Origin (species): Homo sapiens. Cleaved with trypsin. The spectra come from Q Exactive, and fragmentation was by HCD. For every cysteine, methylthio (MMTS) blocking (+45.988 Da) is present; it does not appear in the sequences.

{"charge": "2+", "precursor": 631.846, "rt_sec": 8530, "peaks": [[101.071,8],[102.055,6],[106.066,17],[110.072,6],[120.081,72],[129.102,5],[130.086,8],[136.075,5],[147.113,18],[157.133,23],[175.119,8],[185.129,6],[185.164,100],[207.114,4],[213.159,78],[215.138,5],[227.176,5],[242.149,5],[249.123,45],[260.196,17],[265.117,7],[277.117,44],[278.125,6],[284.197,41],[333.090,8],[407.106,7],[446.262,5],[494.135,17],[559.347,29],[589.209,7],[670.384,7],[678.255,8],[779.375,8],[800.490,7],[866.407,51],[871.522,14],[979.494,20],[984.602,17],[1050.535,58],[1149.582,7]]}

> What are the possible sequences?
IVAISCAADILK
Probability correct: 99%

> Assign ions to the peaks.
129.102 = y1-H2O+, 130.086 = y1-NH3+, 147.113 = y1+, 157.133 = int AI-CO, 185.129 = int AI, 185.164 = a2+, 213.159 = b2+, 227.176 = int IL, 260.196 = y2+, 284.197 = b3+, 407.106 = int CAAD, 559.347 = y5+, 779.375 = y7+, 866.407 = y8+, 979.494 = y9+, 1050.535 = y10+, 1149.582 = y11+
Probably co-isolated: FELALQLGELK (2+, m/z 630.86): 277.117 = b2+, 446.262 = y4+, 800.490 = y7+, 871.522 = y8+, 984.602 = y9+